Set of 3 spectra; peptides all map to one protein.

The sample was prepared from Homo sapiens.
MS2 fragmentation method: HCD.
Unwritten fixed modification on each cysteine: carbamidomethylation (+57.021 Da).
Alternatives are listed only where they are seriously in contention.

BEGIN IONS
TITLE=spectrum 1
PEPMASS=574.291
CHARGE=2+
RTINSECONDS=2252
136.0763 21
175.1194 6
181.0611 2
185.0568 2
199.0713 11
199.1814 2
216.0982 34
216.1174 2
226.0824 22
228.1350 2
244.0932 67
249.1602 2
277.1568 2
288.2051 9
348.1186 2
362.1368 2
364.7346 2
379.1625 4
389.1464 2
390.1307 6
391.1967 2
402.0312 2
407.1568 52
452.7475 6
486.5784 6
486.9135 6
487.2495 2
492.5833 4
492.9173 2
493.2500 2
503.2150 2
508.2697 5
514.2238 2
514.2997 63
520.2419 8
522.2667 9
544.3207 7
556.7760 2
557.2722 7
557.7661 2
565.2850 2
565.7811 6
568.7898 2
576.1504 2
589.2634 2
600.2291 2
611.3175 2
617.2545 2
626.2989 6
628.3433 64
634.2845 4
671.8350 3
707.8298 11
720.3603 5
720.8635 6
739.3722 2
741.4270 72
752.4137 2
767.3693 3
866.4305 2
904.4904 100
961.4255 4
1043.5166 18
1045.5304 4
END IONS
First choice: NEYLNPELR
ID confidence: very high
Lower-ranked matches: none close
Explained peaks:
- 136.0763: imm(Y)
- 175.1194: y1
- 216.0982: a2
- 226.0824: b2-H2O
- 228.1350: int(LN)
- 244.0932: b2
- 249.1602: int(YL-CO)
- 277.1568: int(YL)
- 288.2051: y2
- 379.1625: a3
- 389.1464: b3-H2O
- 390.1307: b3-NH3
- 391.1967: int(YLN)
- 407.1568: b3
- 452.7475: y7²⁺
- 503.2150: b4-NH3
- 508.2697: y8-H2O²⁺
- 514.2997: y4
- 520.2419: b4
- 565.2850: precursor-H2O²⁺
- 565.7811: precursor-NH3²⁺
- 611.3175: y5-NH3
- 617.2545: b5-NH3
- 628.3433: y5
- 634.2845: b5
- 741.4270: y6
- 904.4904: y7

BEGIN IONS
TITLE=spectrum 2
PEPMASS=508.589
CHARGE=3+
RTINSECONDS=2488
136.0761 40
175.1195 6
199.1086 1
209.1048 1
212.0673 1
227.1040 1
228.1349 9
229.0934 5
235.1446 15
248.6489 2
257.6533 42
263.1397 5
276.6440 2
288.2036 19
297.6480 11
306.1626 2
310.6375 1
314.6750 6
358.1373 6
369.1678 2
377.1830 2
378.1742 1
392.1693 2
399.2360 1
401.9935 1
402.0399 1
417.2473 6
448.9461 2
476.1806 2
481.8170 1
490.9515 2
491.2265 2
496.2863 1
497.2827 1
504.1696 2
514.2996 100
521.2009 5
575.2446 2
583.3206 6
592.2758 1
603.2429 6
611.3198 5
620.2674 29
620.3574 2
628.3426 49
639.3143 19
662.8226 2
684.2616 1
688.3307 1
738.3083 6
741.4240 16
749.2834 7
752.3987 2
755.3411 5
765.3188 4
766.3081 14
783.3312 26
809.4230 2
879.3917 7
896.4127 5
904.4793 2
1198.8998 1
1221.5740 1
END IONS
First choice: YVNNEYLNPELR
ID confidence: very high
Lower-ranked matches: none close
Explained peaks:
- 136.0761: imm(Y)
- 175.1195: y1
- 199.1086: int(PE-CO)
- 227.1040: int(PE)
- 228.1349: int(LN)
- 229.0934: int(NN)
- 235.1446: a2
- 248.6489: y4-H2O²⁺
- 257.6533: y4²⁺
- 263.1397: b2
- 288.2036: y2
- 306.1626: y5-NH3²⁺
- 314.6750: y5²⁺
- 358.1373: int(NNE)
- 377.1830: b3
- 399.2360: y3-H2O
- 417.2473: y3
- 491.2265: b4
- 496.2863: y4-H2O
- 514.2996: y4
- 521.2009: int(NNEY)
- 592.2758: a5
- 603.2429: b5-NH3
- 611.3198: y5-NH3
- 620.2674: b5
- 628.3426: y5
- 741.4240: y6
- 755.3411: a6
- 765.3188: b6-H2O
- 766.3081: b6-NH3
- 783.3312: b6
- 879.3917: b7-NH3
- 896.4127: b7

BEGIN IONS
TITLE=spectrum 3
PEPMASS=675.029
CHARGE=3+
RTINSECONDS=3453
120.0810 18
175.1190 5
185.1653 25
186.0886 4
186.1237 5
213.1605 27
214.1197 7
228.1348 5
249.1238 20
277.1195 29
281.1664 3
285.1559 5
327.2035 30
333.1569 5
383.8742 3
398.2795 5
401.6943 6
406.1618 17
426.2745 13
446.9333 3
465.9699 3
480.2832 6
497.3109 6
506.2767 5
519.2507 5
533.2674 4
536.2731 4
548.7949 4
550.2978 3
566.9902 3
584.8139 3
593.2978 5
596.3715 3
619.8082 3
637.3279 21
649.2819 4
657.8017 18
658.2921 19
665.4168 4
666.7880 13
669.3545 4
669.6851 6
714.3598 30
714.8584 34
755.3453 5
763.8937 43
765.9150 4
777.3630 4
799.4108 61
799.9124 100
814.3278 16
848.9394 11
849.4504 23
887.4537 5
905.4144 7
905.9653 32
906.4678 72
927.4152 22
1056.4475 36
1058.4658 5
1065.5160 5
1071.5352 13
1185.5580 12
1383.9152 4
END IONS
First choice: VLNVAVLENPSPFHSPFR
ID confidence: very high
Lower-ranked matches: none close
Explained peaks:
- 120.0810: imm(F)
- 175.1190: y1
- 185.1653: a2
- 213.1605: b2
- 285.1559: int(NVA)
- 327.2035: b3
- 398.2795: a4
- 426.2745: b4
- 480.2832: b5-NH3
- 497.3109: b5
- 506.2767: y4
- 536.2731: y9²⁺
- 593.2978: y10²⁺
- 596.3715: b6
- 669.3545: precursor-NH3³⁺
- 669.6851: precursor-NH3³⁺ isotope
- 714.3598: y12²⁺
- 714.8584: y12²⁺ isotope
- 763.8937: y13²⁺
- 799.4108: y14²⁺
- 799.9124: y14²⁺ isotope
- 848.9394: y15²⁺
- 887.4537: y7
- 905.9653: y16²⁺
- 1071.5352: y9

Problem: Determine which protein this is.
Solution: Histone chaperone ASF1B (ASF1B, Q9NVP2).

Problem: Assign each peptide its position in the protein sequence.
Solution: VLNVAVLENPSPFHSPFR (6-23), YVNNEYLNPELR (112-123), NEYLNPELR (115-123).

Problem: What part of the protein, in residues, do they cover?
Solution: Residues covered: 30; residues in the protein: 202; coverage: 15%.